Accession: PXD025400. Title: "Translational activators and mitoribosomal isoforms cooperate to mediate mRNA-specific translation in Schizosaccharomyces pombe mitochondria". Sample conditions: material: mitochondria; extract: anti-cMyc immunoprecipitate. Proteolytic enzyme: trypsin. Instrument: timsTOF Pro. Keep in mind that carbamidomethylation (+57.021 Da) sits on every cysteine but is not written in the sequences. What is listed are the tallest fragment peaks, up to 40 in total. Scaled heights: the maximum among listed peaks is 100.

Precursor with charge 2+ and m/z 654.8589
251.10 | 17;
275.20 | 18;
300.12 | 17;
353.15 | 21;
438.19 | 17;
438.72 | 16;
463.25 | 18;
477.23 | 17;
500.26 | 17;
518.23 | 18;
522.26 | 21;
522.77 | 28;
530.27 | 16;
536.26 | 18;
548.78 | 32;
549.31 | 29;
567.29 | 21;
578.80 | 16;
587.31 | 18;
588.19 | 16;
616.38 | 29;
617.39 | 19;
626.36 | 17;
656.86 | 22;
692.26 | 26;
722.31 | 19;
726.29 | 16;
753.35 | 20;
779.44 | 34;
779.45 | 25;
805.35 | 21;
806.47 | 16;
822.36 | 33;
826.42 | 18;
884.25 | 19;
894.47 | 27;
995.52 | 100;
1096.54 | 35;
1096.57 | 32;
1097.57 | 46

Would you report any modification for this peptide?
None.

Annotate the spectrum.
275.20 y2, 616.38 y5, 779.44 y6, 894.47 y7, 995.52 y8, 1096.57 y9, 548.78 y9²⁺

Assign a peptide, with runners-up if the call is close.
VLTTDYNNLKK
Confidence: almost certain
Other contenders: none close

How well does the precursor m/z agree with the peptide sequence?
Calculated m/z 654.8615 implies an error of -4.0 ppm.